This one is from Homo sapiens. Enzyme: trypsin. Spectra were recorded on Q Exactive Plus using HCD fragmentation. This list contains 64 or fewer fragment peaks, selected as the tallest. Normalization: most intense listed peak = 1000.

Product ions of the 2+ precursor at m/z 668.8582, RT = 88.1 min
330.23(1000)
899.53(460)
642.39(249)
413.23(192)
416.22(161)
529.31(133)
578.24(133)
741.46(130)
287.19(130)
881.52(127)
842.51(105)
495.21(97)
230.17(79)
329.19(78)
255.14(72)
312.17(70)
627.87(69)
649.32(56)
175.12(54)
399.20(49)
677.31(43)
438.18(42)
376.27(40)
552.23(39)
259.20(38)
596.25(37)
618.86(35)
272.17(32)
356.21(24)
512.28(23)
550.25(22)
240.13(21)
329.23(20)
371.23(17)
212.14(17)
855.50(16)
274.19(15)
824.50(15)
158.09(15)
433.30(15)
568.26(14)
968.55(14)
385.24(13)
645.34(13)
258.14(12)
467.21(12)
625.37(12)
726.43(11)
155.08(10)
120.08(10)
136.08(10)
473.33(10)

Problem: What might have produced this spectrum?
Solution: [TMT6plex]-GC[Trioxidation]GTVLLSGPR
Confidence in the match: 0.90

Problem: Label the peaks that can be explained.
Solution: 155.08 is int(GP), 158.09 is y(1)-17, 175.12 is y(1), 230.17 is intact tag, 240.13 is int(GTV-18), 255.14 is y(2)-17, 258.14 is int(GTV), 259.20 is a(1), 272.17 is y(2), 287.19 is b(1), 312.17 is y(3)-17, 329.19 is y(3), 371.23 is int(GTVL), 399.20 is y(4)-17, 416.22 is y(4), 438.18 is b(2), 467.21 is a(3), 495.21 is b(3), 512.28 is y(5)-17, 529.31 is y(5), 568.26 is a(4), 578.24 is b(4)-18, 596.25 is b(4), 625.37 is y(6)-17, 642.39 is y(6), 677.31 is b(5)-18, 741.46 is y(7), 824.50 is y(8)-18, 842.51 is y(8), 881.52 is y(9)-18, 899.53 is y(9)

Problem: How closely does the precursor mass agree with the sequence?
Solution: -0.1 ppm, based on a calculated m/z of 668.8582.

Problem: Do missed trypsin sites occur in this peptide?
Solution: Zero missed sites.

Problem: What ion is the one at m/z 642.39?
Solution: The identity of the m/z 642.39 peak is y(6): the last 6 residues (LLSGPR), charge 1+.

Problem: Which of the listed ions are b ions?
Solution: b1, b2, b3 and b4.